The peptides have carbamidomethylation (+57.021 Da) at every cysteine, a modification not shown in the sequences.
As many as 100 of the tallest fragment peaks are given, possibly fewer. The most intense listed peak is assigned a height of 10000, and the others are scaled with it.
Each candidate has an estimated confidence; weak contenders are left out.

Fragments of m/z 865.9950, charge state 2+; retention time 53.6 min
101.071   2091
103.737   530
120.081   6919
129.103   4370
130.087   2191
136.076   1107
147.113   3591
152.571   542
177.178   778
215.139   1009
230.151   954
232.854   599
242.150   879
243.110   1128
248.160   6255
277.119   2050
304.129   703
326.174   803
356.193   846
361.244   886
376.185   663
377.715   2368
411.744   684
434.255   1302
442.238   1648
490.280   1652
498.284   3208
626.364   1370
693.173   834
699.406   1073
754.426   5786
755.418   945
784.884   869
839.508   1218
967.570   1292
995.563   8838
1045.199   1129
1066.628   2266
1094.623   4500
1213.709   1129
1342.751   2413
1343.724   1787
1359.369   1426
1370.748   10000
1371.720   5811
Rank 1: IRGDIAQLQVFEITK
Reliability: firm, 99%
Also possible: n/a
Theoretical neutral mass: 1729.9727 Da | Intensity explained: 77% | Backbone bonds with an ion: 10 of 14 | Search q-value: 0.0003 | Neutral mass: 1729.975 Da
Assigned peaks: 1370.748 b12 | 995.563 b9 | 120.081 immonium F | 248.160 y2 | 754.426 b7 | 1094.623 b10 | 129.103 y1-H2O | 147.113 y1 | 498.284 b9++ | 1342.751 a12 | 377.715 b7++ | 1066.628 a10 | 130.087 y1-NH3 | 101.071 immonium Q | 277.119 internal-FE | 490.280 y4 | 442.238 b4 | 626.364 b6 | 434.255 b8++ | 967.570 a9 | 215.139 internal-IT | 230.151 y2-H2O | 361.244 y3 | 242.150 internal-QL | 376.185 internal-VFE

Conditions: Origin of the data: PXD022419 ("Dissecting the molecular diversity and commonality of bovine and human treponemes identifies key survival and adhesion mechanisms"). Protein digestion was performed with trypsin. Instrument used: Q Exactive.